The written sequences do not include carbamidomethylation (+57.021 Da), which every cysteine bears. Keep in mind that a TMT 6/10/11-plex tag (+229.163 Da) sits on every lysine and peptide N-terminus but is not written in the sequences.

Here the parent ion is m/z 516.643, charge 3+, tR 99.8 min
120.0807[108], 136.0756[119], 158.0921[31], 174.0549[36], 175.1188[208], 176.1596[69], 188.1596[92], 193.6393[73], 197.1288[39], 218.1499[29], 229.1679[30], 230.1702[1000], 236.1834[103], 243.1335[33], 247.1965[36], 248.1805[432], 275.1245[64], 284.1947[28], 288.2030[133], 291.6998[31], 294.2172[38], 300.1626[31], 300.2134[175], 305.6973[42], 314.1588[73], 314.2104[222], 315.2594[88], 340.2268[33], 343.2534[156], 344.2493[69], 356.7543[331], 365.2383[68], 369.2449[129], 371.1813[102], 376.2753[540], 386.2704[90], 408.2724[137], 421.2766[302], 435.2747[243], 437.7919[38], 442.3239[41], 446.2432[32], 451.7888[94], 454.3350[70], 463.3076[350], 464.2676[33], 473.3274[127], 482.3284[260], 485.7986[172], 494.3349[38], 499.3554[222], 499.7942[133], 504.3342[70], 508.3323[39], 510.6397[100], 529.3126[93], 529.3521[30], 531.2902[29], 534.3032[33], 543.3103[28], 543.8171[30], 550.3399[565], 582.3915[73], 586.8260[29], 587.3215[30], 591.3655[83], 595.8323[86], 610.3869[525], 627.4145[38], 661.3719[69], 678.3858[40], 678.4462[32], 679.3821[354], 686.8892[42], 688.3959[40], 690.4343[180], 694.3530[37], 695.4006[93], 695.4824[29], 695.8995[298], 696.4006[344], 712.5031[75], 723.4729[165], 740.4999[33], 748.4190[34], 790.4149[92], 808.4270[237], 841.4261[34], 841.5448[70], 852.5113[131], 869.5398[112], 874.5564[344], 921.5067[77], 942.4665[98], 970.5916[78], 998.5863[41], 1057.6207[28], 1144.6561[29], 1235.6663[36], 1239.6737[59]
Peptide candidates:
* RLQIEESSK (prob. 99%)
Chemical formula: C61[13C]8H120N16[15N]2O21
Monoisotopic mass: 1546.9085 Da
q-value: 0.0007
Source protein: General transcription factor IIF subunit 2 (GTF2F2, P13984)
Precursor neutral mass: 1546.907 Da
Residues whose order the peaks leave open: none
Matched peaks:
mz,ion
230.1702,whole tag
550.3399,y3
376.2753,y1
610.3869,b3-NH3
679.3821,y4
463.3076,y2
482.3284,b2-NH3
435.2747,b5++
808.4270,y5
314.2104,b3++
499.3554,b2
723.4729,b4-NH3
499.7942,b6++
852.5113,b5-NH3
869.5398,b5
510.6397,prec-H2O+++
790.4149,y5-H2O
386.2704,b1
970.5916,a6
921.5067,y6
712.5031,a4
193.6393,b1++
841.5448,a5
661.3719,y4-H2O
305.6973,b3-NH3++
998.5863,b6
627.4145,b3
534.3032,b7-H2O++
740.4999,b4
543.8171,b7++ iso1
586.8260,b8++
543.3103,b7++

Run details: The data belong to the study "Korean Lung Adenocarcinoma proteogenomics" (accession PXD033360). Sample species: Homo sapiens. The sample: material: lung tissue; clinical group: never-smoker lung adenocarcinoma without EGFR or ALK alteration; extract: tryptic peptides, high-pH reversed-phase fraction, global proteome; fraction: 19. Cleaved with trypsin. The instrument was Q Exactive, and the fragmentation method was HCD.